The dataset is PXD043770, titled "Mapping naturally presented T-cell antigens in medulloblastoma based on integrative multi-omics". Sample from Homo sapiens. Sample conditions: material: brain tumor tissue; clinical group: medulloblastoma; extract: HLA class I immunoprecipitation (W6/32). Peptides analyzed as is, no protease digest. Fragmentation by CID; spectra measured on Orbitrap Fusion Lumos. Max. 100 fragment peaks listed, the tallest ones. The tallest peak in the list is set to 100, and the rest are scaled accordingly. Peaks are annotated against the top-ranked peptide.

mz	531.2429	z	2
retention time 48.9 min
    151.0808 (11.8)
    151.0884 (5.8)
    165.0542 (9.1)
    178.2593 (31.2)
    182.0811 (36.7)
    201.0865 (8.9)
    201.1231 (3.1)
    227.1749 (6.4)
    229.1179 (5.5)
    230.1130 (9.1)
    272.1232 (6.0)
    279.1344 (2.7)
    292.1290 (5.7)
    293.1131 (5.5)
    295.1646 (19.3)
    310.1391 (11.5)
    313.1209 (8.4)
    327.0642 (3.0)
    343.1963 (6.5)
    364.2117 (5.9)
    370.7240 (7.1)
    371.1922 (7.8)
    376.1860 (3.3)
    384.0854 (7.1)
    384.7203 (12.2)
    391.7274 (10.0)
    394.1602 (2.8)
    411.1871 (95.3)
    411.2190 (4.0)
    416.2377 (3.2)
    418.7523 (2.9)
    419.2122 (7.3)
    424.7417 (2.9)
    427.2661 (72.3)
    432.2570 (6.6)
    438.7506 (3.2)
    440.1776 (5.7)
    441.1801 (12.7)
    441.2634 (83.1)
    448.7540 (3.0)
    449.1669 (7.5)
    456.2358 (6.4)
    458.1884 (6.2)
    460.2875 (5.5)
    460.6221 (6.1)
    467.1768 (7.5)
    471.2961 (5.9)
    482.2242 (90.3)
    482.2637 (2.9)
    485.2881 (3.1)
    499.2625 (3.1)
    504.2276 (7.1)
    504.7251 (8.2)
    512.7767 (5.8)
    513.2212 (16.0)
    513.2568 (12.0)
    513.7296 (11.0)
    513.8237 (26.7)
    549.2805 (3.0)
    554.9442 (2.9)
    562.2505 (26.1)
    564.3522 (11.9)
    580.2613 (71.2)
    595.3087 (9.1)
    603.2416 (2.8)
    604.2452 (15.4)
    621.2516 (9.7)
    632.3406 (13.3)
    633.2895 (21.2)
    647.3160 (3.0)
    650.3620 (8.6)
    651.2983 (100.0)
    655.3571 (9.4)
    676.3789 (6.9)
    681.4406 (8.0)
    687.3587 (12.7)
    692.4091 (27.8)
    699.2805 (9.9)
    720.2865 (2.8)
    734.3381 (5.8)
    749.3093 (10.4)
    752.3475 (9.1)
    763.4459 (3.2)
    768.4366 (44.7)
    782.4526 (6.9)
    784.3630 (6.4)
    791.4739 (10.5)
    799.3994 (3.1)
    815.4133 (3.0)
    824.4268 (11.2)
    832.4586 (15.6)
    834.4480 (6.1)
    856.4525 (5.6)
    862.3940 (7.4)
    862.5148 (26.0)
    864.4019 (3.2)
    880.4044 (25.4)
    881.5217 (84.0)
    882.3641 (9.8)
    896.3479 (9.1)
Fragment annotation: 182.08 is y1; 292.13 is y2-H2O; 293.11 is y2-NH3; 310.14 is y2; 394.16 is y3-NH3; 411.19 is y3; 449.17 is b4-H2O; 467.18 is b4; 482.22 is y4; 562.25 is b5-H2O; 580.26 is b5; 595.31 is y5; 633.29 is b6-H2O; 651.30 is b6; 734.34 is b7-H2O; 752.35 is b7; 862.39 is b8-H2O; 880.40 is b8
Leading candidate: ESSYIATQY
Assignment confidence: 99%
Close rivals: nothing close
PTMs: none
Molecular formula: C47H68N10O18
Share of listed intensity explained: 37%
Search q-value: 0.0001
From protein: Delta(14)-sterol reductase LBR (LBR, Q14739)
Taxon: Homo sapiens
Precursor neutral mass: 1060.471 Da
Further peaks fit a co-eluting peptide: AEAVQRLLY (2+), giving 201.09 is b2; 272.12 is b3; 295.16 is y2; 371.19 is b4; 564.35 is y4; 692.41 is y5; 768.44 is b7; 791.47 is y6; 862.51 is y7; 881.52 is b8